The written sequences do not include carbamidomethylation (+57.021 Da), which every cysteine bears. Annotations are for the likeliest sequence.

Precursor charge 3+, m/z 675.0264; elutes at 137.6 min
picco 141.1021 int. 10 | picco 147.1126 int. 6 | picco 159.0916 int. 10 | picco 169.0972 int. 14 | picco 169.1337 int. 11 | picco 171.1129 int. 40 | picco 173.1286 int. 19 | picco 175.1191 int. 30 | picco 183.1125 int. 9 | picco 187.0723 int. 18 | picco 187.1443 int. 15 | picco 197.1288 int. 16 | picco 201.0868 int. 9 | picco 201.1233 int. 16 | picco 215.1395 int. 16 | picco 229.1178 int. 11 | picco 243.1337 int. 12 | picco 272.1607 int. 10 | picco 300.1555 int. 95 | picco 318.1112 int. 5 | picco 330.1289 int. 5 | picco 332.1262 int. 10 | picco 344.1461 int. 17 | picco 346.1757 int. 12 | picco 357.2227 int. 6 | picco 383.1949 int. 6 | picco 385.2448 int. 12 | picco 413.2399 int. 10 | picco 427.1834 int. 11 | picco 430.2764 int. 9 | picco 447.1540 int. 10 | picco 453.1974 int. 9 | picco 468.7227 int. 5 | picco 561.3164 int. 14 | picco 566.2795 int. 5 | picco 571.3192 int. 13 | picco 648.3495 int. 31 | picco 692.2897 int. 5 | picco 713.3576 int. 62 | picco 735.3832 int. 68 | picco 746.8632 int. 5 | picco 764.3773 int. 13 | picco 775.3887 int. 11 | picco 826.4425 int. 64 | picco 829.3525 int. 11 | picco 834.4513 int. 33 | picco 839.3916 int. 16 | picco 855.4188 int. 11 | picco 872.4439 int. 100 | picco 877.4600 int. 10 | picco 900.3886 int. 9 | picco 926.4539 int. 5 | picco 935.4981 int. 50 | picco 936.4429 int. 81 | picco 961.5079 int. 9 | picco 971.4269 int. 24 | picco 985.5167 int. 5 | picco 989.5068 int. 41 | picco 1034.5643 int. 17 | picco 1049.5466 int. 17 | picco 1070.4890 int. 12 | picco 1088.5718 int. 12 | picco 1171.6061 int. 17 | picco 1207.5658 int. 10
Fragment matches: 175.1191 y1+ +R, 430.2764 y4+ +ALA, 561.3164 y5+ +M, 648.3495 y6+ +S, 735.3832 y7+ +S, 834.4513 y8+ +V, 935.4981 y9+ +T, 1034.5643 y10+ +V, 357.2227 b3+ +RLS, 713.3576 b7+, 826.4425 b8+ +I, 989.5068 b9+ +Y, 1088.5718 b10+ +V, 1171.6061 b11-H2O+, 961.5079 a9+
Ranking:
* RLSPGSDIYVTVSSMALAR - 99%
PTMs: none
Molecular formula: C87H147N25O28S
Intensity explained: 36%
Source protein: Signal-induced proliferation-associated 1-like protein 1 (Sipa1l1, Q8C0T5)
Species: Mus musculus
Residues whose order the peaks leave open: R1-S3, P4-D7, A16-A18

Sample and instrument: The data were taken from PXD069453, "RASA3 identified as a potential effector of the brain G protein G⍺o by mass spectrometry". Taxon: Mus musculus. The sample: material: whole brain lysate immunoprecipitate; treatment: control IgG IP; extract: gel plug in-gel tryptic digest. Digestion protease: trypsin. Fragmentation was carried out by HCD, with Q Exactive Plus as the instrument.